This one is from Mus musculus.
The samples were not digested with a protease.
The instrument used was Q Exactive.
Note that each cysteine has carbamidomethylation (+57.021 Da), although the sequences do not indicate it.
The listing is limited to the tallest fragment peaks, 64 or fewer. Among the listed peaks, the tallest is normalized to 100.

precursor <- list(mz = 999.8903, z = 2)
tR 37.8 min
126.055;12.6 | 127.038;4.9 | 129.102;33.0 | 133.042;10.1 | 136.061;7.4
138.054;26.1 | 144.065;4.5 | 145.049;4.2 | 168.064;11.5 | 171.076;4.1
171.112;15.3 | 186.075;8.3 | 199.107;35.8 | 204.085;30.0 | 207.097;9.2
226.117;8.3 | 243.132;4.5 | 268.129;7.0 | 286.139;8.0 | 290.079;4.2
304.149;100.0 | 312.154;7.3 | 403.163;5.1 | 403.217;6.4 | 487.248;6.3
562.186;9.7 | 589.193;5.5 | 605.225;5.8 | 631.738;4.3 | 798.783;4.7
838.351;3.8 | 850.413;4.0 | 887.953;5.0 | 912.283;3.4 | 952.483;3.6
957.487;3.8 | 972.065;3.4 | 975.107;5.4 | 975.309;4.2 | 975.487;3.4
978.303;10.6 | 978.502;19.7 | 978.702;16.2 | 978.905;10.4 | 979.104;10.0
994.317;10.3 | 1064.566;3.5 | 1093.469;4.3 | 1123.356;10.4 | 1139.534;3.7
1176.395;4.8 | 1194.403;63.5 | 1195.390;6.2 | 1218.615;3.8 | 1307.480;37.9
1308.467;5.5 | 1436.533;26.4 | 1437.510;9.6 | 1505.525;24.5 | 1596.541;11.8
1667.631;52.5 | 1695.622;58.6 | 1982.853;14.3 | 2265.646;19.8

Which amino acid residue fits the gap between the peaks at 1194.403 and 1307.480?
The match is leucine or isoleucine (L/I): gap 113.077, residue mass 113.084.

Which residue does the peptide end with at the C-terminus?
S = serine.

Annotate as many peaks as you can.
mz,ion
207.097,y2 +TS
304.149,y3 +P
403.217,y4 +V
605.225,b5
994.317,b8 +CND
1123.356,b9 +E
562.186,b9²⁺
1194.403,b10 +A
1307.480,b11 +L
1436.533,b12 +E
1596.541,b13 +C
798.783,b13²⁺
1695.622,b14 +V
286.139,y3-H2O
1176.395,b10-H2O
589.193,b10-NH3²⁺
1667.631,a14
171.112,internal PT-CO
199.107,internal PT
243.132,internal LE
290.079,internal EC
403.163,internal LEC
133.042,imm C(cam)

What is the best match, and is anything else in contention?
RCAGCCNDEALECVPTS, 99%